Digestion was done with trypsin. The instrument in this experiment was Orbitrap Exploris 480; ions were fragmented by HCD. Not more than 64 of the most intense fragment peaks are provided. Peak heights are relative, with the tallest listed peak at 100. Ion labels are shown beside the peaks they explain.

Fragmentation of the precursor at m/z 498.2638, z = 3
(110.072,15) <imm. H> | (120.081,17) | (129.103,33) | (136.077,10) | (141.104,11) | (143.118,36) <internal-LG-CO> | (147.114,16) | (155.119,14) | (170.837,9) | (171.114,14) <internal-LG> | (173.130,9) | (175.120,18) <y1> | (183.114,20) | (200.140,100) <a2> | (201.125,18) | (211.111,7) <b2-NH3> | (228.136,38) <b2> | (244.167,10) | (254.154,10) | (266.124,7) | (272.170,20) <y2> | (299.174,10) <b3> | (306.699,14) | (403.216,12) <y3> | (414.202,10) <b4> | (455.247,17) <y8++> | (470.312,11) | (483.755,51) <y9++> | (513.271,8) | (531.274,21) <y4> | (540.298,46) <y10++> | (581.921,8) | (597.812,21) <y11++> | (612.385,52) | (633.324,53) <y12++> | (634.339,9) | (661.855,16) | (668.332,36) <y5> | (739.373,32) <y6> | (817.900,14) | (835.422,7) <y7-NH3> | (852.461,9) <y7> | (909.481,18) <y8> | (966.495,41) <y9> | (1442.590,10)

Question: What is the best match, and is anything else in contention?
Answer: NIADLGGLAHQMPR 99%

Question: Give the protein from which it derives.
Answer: NADH-quinone oxidoreductase subunit M (DEACI_0896, A0A8S0Y424), residues 375 to 388.

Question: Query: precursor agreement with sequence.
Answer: Computed m/z 498.2612, giving +5.3 ppm error.

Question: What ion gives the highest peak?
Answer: m/z 200.140 = a2; the first 2 residues (NI), charge 1+, minus CO.